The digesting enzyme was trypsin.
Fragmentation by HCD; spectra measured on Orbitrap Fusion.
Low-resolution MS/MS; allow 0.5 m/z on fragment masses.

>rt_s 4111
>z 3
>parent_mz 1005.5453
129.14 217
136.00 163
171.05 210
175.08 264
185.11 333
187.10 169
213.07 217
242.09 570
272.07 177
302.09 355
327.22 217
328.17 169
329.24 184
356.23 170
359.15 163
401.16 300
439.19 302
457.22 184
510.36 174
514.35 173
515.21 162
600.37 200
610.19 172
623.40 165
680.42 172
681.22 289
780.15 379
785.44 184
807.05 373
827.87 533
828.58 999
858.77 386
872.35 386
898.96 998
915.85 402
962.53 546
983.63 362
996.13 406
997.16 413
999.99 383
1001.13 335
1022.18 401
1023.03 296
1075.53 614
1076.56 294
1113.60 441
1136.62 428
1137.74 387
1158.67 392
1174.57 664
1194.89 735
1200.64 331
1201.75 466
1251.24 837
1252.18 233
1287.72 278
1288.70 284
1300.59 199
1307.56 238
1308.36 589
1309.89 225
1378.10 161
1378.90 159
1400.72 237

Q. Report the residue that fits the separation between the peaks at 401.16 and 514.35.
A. The match is leucine or isoleucine (L/I): gap 113.19, residue mass 113.08.

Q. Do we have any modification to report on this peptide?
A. None to report.

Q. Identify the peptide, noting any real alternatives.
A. SVDVILDDDLVDKVKPGDRIQVVGTYR (0.99)

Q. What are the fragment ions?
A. 136.00 is imm(Y), 175.08 is y1, 187.10 is b2, 302.09 is b3, 401.16 is b4, 439.19 is y3, 514.35 is b5, 681.22 is y12++, 785.44 is y14-H2O++, 827.87 is b15++, 858.77 is y15++, 872.35 is y23+++, 915.85 is y16++, 962.53 is b18++, 1022.18 is y18++, 1194.89 is y21++, 1201.75 is b22-H2O++, 1251.24 is y22++, 1288.70 is b24++, 1307.56 is y23++

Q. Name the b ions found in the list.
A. b2, b3, b4, b5, b15, b18 and b24.

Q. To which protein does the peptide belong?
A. DNA replication licensing factor MCM3 (Mcm3, P25206), residues 216 to 242.

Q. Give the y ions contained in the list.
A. y1, y3, y12, y15, y16, y18, y21, y22 and y23.